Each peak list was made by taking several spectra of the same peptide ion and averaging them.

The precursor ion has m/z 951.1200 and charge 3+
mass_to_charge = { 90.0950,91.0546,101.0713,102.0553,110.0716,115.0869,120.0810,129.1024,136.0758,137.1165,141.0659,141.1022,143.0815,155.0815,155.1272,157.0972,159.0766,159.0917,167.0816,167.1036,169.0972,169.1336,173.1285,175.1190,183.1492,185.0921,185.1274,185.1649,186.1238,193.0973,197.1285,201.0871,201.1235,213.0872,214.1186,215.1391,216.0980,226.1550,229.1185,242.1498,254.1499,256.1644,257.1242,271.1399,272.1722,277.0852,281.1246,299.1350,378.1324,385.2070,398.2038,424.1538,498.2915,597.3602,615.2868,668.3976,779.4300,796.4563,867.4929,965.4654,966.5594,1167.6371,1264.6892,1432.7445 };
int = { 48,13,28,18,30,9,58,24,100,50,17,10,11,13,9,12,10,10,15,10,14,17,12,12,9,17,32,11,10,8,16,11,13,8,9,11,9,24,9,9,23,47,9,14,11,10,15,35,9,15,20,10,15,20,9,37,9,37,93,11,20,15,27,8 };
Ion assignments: 101.0713 (imm Q), 102.0553 (imm E), 120.0810 (imm F), 136.0758 (imm Y), 141.0659 (b(2)-H2O), 159.0766 (b(2))
Candidate: ASYTMEFLK(ox)Y(ox)DEAPSNVAQAVIEAR(ox)
Conf.: low, 60%

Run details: The specimen is from Escherichia coli. The fragmentation method was HCD.